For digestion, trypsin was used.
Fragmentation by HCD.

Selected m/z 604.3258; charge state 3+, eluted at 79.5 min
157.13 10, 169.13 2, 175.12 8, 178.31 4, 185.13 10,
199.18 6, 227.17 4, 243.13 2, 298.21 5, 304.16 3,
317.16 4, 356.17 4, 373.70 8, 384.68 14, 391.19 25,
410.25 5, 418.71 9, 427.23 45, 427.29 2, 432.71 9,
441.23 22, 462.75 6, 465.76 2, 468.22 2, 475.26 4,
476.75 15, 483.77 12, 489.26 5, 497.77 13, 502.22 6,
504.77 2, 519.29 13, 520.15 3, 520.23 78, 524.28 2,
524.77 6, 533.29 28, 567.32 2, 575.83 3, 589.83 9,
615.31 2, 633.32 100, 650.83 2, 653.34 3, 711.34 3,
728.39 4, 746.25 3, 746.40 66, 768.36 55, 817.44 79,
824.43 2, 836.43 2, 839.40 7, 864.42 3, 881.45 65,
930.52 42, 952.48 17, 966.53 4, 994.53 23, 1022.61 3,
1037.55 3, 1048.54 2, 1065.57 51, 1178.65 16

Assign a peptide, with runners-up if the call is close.
1. GPVRENDILALLESER (confidence 99%)

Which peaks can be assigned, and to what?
{"y1": 175.12, "y2": 304.16, "y3": 391.19, "y4": 520.23, "y5": 633.32, "y5²⁺": 317.16, "y6": 746.40, "y6²⁺": 373.70, "y7": 817.44, "y8": 930.52, "y8²⁺": 465.76, "b4": 410.25, "b6": 653.34, "b7": 768.36, "b7²⁺": 384.68, "b8": 881.45, "b8²⁺": 441.23, "b9": 994.53, "b9²⁺": 497.77, "b10": 1065.57, "b10²⁺": 533.29, "b11": 1178.65, "b11²⁺": 589.83, "y4-H2O": 502.22, "y5-H2O": 615.31, "y6-H2O": 728.39, "b8-NH3": 864.42, "b8-NH3²⁺": 432.71, "b9-NH3²⁺": 489.26, "b10-NH3": 1048.54, "b10-H2O²⁺": 524.28, "b10-NH3²⁺": 524.77, "a9": 966.53, "internal LA-CO": 157.13, "internal LA": 185.13, "internal IL-CO": 199.18, "internal IL": 227.17, "internal LE": 243.13, "internal ILA": 298.21, "internal PVREND": 711.34}

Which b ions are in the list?
b4, b6, b7, b8, b9, b10 and b11.

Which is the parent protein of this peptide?
RHTO0S08e05512g1_1 (AAT19DRAFT_14295, A0A061B1H8, Rhodotorula toruloides), residues 48 to 63 (other genes whose proteins hold it: 1).